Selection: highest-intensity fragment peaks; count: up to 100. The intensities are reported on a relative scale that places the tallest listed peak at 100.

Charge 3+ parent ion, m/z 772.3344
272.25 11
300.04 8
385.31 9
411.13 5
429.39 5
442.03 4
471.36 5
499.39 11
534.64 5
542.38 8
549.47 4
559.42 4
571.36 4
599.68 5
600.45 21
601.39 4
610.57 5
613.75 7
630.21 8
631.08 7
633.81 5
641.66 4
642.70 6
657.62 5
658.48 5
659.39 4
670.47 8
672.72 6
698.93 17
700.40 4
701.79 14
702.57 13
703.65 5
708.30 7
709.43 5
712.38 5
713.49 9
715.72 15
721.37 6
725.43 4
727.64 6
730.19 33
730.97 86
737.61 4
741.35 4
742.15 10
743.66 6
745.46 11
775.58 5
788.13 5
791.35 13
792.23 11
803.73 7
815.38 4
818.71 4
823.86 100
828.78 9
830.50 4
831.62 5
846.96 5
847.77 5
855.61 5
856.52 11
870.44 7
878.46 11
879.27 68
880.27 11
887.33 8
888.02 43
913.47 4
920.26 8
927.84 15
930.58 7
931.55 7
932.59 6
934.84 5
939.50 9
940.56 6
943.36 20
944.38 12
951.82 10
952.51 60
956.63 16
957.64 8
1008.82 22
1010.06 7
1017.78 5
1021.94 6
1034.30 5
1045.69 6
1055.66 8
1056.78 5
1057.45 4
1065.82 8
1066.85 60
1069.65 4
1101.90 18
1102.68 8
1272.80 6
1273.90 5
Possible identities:
  IADLEQWGGM[Oxidation]MGAGHDYYER, strong
  IADLEQWGGMM[Oxidation]GAGHDYYER, very weak
Molecular formula: C100H143N27O33S2 | Theoretical neutral mass: 2313.9783 Da | Precursor error: +1.3 ppm | Share of listed intensity explained: 19%
Ions assigned, assuming the first: 272.25 [a3], 300.04 [b3], 385.31 [a4], 542.38 [b5], 630.21 [y4], 670.47 [b6], 701.79 [y12++], 730.19 [y13++], 745.46 [y5], 856.52 [b7], 878.46 [y15-H2O++], 887.33 [y15++], 913.47 [b8], 939.50 [y7], 940.56 [y7 13C], 951.82 [y16++], 1008.82 [y17++], 1065.82 [y18++], 1101.90 [y19++]

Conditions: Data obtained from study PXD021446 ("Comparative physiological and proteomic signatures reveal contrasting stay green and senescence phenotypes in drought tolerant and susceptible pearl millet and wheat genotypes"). The study covers Triticum aestivum and [Pennisetum] glaucum subsp. monodii. Comparative physiological and proteomic study of drought stress responses in drought-tolerant and susceptible genotypes of pearl millet (843-22B, ICTP8203) and wheat (White Fife, TRI 5630). Roots, leaves and seeds were collected from well-watered control and drought-stressed plants with four biological replicates per condition to define stay-green and senescence proteome signatures. Recorded for this sample: extract: total protein, SDS-PAGE pre-fractionated, in-gel tryptic digest. Protease: trypsin. Note that the data were acquired on LTQ Orbitrap Elite with CID fragmentation. Fragment m/z values are accurate only to about 0.5.